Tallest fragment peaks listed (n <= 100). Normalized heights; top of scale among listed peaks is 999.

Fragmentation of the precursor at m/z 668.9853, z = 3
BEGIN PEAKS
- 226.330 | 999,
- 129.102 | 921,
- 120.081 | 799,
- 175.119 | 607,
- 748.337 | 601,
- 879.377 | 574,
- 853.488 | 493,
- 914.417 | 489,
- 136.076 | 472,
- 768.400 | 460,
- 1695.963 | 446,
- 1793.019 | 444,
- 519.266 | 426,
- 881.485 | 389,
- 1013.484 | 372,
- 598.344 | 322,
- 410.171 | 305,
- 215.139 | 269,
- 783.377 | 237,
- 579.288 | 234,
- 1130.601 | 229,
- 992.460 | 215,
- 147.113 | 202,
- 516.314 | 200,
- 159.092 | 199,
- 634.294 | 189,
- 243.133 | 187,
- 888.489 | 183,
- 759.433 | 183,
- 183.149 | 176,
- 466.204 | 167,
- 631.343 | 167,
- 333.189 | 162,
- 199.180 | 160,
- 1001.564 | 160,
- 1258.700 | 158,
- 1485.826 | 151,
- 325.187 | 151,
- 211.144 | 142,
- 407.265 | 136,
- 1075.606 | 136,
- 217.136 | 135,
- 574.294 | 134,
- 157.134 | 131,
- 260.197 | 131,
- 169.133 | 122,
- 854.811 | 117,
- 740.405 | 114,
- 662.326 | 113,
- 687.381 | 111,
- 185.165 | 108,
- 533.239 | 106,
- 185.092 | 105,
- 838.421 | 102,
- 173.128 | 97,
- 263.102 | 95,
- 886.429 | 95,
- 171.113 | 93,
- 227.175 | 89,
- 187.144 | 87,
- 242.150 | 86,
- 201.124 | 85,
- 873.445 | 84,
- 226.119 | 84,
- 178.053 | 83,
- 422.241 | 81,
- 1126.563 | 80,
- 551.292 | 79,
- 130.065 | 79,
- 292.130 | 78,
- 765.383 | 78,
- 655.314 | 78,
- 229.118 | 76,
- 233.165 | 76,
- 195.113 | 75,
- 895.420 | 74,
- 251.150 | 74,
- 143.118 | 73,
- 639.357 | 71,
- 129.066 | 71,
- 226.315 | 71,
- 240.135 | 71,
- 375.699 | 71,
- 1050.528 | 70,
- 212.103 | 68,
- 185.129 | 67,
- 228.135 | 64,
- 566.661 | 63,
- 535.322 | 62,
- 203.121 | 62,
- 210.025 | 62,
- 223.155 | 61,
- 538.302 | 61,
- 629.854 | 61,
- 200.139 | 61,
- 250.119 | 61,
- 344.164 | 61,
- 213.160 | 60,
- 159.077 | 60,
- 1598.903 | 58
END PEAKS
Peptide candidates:
1) AQEHIFGMVLMNDWSAR	near certain
Modified residues: none
Formula: C88H133N25O25S2
Calculated mass: 2003.9346 Da
Matched intensity: 30%
Bonds covered: 11 of 16
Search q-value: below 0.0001
Protein match: Fumarylacetoacetase (Fah, P25093)
Protein positions: 221-237
Protein's organism: Rattus norvegicus
Residues the ladder does not order: A1-H4, F6-G7, S15-A16
Interpreted peaks: imm(F) = 120.081, imm(W) = 159.092, y1 = 175.119, y3 = 333.189, b4 = 466.204, y4 = 519.266, a5 = 551.292, b5 = 579.288, y5 = 634.294, y6 = 748.337, b7 = 783.377, y7 = 879.377, a8 = 886.429, b8 = 914.417, y8 = 992.460, b9 = 1013.484, b10 = 1126.563

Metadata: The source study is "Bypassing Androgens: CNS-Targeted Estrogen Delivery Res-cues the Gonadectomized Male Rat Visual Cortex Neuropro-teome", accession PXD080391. Organism of origin: Rattus norvegicus. Sample conditions: strain: Brown Norway; material: visual cortex; treatment: orchiectomy. Enzymatic digestion was performed using trypsin. Instrument: Orbitrap Exploris 480.